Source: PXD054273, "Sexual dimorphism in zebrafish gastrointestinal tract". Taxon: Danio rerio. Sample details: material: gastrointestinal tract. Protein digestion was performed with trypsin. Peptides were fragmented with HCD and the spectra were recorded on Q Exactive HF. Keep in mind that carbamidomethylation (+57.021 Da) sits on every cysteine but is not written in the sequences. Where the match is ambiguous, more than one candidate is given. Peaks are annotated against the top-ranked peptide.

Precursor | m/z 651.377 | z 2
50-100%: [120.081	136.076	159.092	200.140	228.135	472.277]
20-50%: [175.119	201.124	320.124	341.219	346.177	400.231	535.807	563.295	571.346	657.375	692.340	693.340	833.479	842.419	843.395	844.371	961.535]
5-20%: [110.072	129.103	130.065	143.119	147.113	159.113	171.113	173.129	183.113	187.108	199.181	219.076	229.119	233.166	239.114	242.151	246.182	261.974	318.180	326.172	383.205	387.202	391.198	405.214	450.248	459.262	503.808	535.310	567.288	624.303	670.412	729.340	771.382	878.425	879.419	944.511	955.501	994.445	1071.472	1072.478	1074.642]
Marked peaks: 147.11 y1 +K, 246.18 y2 +V, 472.28 y4 +PE, 571.35 y5 +V, 670.41 y6 +V, 833.48 y7 +Y, 961.54 y8 +Q, 228.14 b2 +NL, 341.22 b3 +L, 129.10 y1-H2O, 944.51 y8-NH3, 200.14 a2, 326.17 int VPE, 391.20 int QYV, 405.21 int LQY, 459.26 int YVVP, 136.08 Y immonium
Sequence: NLLQYVVPEVK
Posterior probability: 99%
Modified residues: none
Elemental formula: C61H100N14O17
Theoretical neutral mass: 1300.7391 Da
Cleavages seen: 8 of 10
Peptide ends: one end was not made by the enzyme
Residues the ladder does not order: N1-L2, P8-E9